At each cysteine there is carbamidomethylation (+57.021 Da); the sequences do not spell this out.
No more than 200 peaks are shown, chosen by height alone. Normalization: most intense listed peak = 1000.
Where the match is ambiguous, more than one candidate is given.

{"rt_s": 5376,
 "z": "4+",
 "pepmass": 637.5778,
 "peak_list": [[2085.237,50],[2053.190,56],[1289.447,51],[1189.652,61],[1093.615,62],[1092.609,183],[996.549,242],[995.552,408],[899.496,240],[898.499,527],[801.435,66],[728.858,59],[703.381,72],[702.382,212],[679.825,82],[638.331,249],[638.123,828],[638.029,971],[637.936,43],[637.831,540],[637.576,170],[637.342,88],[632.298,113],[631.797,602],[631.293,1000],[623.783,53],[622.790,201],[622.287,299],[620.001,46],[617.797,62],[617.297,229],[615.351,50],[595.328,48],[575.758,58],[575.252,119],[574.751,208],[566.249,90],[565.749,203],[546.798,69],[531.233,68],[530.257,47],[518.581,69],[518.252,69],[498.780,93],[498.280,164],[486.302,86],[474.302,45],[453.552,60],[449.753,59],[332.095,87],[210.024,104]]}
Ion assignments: y(8)++ 449.75 | b(12)+++ 453.55 | y(4) 486.30 | y(9)++ 498.28 | y(9)++ 13C 498.78 | b(14)+++ 518.25 | b(9)++ 531.23 | y(10)++ 546.80 | b(10)-H2O++ 565.75 | b(10)-H2O++ 13C 566.25 | b(10)++ 574.75 | b(10)++ 13C 575.25 | b(10)++ 13C2 575.76 | y(11)++ 595.33 | y(5) 615.35 | b(11)-H2O++ 622.29 | b(11)-H2O++ 13C 622.79 | b(11)++ 631.29 | b(11)++ 13C 631.80 | b(11)++ 13C2 632.30 | parent++++ 637.58 | b(12)++ 679.83 | y(6) 702.38 | y(6) 13C 703.38 | y(7) 801.44 | y(8) 898.50 | y(8) 13C 899.50 | y(9) 995.55 | y(9) 13C 996.55 | y(10) 1092.61 | y(10) 13C 1093.62 | y(11) 1189.65
Match: ARKCEETGESLPPPPPVSELTPR 99%
Chemical formula: C109H179N31O37S
Calculated mass: 2546.2799 Da
Precursor error: +0.9 ppm
Matched intensity: 62%
Bond coverage: 11 of 22
Observed mass: 2546.282 Da

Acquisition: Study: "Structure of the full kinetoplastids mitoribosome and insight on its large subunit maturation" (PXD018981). The study covers Leishmania tarentolae and Trypanosoma cruzi cruzi. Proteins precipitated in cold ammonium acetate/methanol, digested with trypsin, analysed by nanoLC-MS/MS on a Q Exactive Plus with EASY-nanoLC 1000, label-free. Cleaved with trypsin.